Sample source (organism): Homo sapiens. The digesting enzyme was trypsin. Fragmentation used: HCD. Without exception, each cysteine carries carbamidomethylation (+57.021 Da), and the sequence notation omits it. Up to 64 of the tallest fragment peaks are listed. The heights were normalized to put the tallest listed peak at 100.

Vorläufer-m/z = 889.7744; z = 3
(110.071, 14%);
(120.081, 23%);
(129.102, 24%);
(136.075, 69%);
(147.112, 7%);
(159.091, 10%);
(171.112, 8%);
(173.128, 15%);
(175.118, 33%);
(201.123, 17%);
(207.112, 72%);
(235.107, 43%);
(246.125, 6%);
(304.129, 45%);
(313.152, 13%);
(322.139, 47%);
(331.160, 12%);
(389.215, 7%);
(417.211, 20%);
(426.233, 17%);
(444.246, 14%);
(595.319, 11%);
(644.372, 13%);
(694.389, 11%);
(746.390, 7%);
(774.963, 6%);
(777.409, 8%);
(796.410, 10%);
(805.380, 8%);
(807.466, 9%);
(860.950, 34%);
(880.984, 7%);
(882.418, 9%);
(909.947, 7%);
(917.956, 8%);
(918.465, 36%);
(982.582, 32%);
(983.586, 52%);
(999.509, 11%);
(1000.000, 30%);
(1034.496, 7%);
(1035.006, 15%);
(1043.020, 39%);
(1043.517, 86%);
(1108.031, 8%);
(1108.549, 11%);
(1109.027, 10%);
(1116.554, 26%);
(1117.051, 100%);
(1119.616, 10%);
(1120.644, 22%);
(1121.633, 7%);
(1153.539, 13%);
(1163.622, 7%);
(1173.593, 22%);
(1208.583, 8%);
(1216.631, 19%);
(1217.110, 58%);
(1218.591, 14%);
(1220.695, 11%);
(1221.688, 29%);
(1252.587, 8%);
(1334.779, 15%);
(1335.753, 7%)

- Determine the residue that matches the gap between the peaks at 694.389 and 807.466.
  The spacing of 113.077 matches leucine or isoleucine (L/I), whose residue mass is 113.084.

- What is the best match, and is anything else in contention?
  AYSLFSYN[+0.9840]TQGRDNELLVYKER [95%]

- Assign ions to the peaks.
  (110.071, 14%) unknown;
(120.081, 23%) imm(F);
(129.102, 24%) unknown;
(136.075, 69%) imm(Y);
(147.112, 7%) unknown;
(159.091, 10%) unknown;
(171.112, 8%) unknown;
(173.128, 15%) internal SL-CO;
(175.118, 33%) y1;
(201.123, 17%) internal SL;
(207.112, 72%) a2;
(235.107, 43%) b2;
(246.125, 6%) unknown;
(304.129, 45%) b3-H2O;
(313.152, 13%) unknown;
(322.139, 47%) b3;
(331.160, 12%) unknown;
(389.215, 7%) unknown;
(417.211, 20%) b4-H2O;
(426.233, 17%) unknown;
(444.246, 14%) unknown;
(595.319, 11%) y4;
(644.372, 13%) unknown;
(694.389, 11%) y5;
(746.390, 7%) y12^2;
(774.963, 6%) unknown;
(777.409, 8%) unknown;
(796.410, 10%) unknown;
(805.380, 8%) unknown;
(807.466, 9%) y6;
(860.950, 34%) y14^2;
(880.984, 7%) unknown;
(882.418, 9%) unknown;
(909.947, 7%) y15-NH3^2;
(917.956, 8%) unknown;
(918.465, 36%) y15^2;
(982.582, 32%) unknown;
(983.586, 52%) unknown;
(999.509, 11%) unknown;
(1000.000, 30%) y16^2;
(1034.496, 7%) y17-H2O^2;
(1035.006, 15%) y17-NH3^2;
(1043.020, 39%) unknown;
(1043.517, 86%) y17^2;
(1108.031, 8%) y18-H2O^2;
(1108.549, 11%) y18-NH3^2;
(1109.027, 10%) unknown;
(1116.554, 26%) unknown;
(1117.051, 100%) y18^2;
(1119.616, 10%) unknown;
(1120.644, 22%) unknown;
(1121.633, 7%) unknown;
(1153.539, 13%) unknown;
(1163.622, 7%) y9;
(1173.593, 22%) y19^2;
(1208.583, 8%) y20-NH3^2;
(1216.631, 19%) unknown;
(1217.110, 58%) y20^2;
(1218.591, 14%) unknown;
(1220.695, 11%) unknown;
(1221.688, 29%) unknown;
(1252.587, 8%) unknown;
(1334.779, 15%) unknown;
(1335.753, 7%) unknown

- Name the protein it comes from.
  Serum amyloid P-component (APCS, P02743), residues 65 to 86.

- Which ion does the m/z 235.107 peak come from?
  m/z 235.107 represents b2, namely the first 2 residues (AY), charge 1+.

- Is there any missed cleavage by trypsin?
  The enzyme failed to cut after R12 and K20, giving a count of 2.

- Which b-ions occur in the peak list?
  b2 and b3.